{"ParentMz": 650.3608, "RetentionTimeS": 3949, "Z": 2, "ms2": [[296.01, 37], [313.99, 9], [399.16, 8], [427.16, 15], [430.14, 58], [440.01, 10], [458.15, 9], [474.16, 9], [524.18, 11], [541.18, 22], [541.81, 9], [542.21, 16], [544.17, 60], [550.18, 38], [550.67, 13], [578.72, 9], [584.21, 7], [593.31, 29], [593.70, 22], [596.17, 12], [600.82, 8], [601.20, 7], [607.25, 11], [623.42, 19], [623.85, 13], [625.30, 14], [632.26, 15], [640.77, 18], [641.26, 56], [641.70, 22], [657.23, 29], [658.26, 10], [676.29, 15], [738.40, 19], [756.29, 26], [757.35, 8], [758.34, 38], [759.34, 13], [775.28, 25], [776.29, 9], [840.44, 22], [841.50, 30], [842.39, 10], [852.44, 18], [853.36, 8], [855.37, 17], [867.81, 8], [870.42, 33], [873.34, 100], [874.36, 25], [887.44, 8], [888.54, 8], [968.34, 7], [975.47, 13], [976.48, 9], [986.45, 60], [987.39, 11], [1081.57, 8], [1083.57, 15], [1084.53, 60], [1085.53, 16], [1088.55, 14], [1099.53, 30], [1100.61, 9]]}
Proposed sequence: VTILDTINPDAK
Estimated confidence: very strong, 99%
Theoretical neutral mass: 1298.7082 Da
Error: -0.9 ppm
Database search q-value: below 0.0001
Measured neutral mass: 1298.707 Da
Stretches of unproven order: P9-K12
Assigned peaks:
- y4, 430.14
- y5, 544.17
- y6, 657.23
- y7, 758.34
- y8, 873.34
- y9, 986.45
- y10, 1099.53
- y10++, 550.18
- y11++, 600.82
- b3, 313.99
- b4, 427.16
- b5, 542.21
- b7, 756.29
- b8, 870.42
- y8-H2O, 855.37
- y9-H2O, 968.34
- b5-H2O, 524.18
- b6-H2O, 625.30
- b7-H2O, 738.40
- b8-H2O, 852.44
- a4, 399.16
- prec-H2O++, 641.26
- y6 isotope, 658.26
- b7 isotope, 757.35
- y7 isotope, 759.34
- y8 isotope, 874.36
- y9 isotope, 987.39
- y10 isotope, 1100.61

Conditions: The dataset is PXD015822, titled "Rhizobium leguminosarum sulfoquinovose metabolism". The sample comes from Rhizobium cf. leguminosarum. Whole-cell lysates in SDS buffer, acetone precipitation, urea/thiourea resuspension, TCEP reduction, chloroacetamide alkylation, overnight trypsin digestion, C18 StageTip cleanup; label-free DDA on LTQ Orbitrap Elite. Recorded for this sample: material: whole cell lysate; treatment: sulfoquinovose. The proteins had been digested by trypsin. Spectra were acquired by CID fragmentation; the instrument was LTQ Orbitrap Elite. MS2 resolution: low (0.5 m/z tolerance).